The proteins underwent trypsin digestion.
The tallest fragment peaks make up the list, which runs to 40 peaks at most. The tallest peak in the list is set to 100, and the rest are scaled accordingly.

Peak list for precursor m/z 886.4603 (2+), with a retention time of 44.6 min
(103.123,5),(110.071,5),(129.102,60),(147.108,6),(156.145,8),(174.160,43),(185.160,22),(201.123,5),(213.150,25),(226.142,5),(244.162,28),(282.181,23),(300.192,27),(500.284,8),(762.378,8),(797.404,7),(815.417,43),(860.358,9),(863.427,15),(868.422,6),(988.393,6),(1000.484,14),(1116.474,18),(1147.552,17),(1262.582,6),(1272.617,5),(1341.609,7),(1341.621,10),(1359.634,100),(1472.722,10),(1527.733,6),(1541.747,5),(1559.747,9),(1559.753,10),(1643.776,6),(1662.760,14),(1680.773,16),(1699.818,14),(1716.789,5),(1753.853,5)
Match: IVSLPDFHTFDQQPK, probability 90%
Mods: none
Monoisotopic mass: 1770.8941 Da
Cleavages seen: 9 of 14
Observed mass: 1770.906 Da
Matched peaks:
500.284,y4
762.378,y6
863.427,y7
1000.484,y8
1147.552,y9
1262.582,y10
1359.634,y11
1472.722,y12
1559.747,y13
300.192,b3
1272.617,b11
129.102,y1-18
1341.621,y11-18
1541.747,y13-18
282.181,b3-18
201.123,internal-SL
110.071,imm. H